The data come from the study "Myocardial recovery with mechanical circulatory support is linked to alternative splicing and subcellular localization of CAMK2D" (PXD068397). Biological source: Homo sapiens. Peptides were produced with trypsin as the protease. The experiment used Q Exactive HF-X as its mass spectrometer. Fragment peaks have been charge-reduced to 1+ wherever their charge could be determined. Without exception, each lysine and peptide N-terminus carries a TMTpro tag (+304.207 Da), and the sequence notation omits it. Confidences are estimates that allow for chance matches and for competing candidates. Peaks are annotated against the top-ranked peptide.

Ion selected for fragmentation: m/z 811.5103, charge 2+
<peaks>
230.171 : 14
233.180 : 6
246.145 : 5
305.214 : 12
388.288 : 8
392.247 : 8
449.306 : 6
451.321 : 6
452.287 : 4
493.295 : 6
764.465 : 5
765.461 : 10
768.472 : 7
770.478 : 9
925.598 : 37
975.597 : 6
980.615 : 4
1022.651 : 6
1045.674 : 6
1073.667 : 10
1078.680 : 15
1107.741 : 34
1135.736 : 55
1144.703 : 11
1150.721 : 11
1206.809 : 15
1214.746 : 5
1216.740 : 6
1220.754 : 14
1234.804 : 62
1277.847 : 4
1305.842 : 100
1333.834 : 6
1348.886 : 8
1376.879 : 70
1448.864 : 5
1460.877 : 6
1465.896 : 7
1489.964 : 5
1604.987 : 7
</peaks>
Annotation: y2+ (246.145) | b1+ (392.247) | b2+ (493.295) | b3+ (925.598) | b4+ (1022.651) | b5+ (1135.736) | b6+ (1234.804) | b7+ (1305.842) | b8+ (1376.879) | b9+ (1489.964) | a5+ (1107.741) | a6+ (1206.809) | a7+ (1277.847) | a8+ (1348.886) | int(PIVAA) (452.287) | tag ion (305.214)
Suggested sequence: STKPIVAAIN [confident, 99%]
Modifications: only the fixed ones
Elemental formula: C61[13C]14H130N14[15N]4O20
Precursor mass error: +0.0 ppm
Matched intensity: 70%
Species: Homo sapiens
Precursor neutral mass: 1621.006 Da
Termini: one end was not made by the enzyme
Stretches of unproven order: none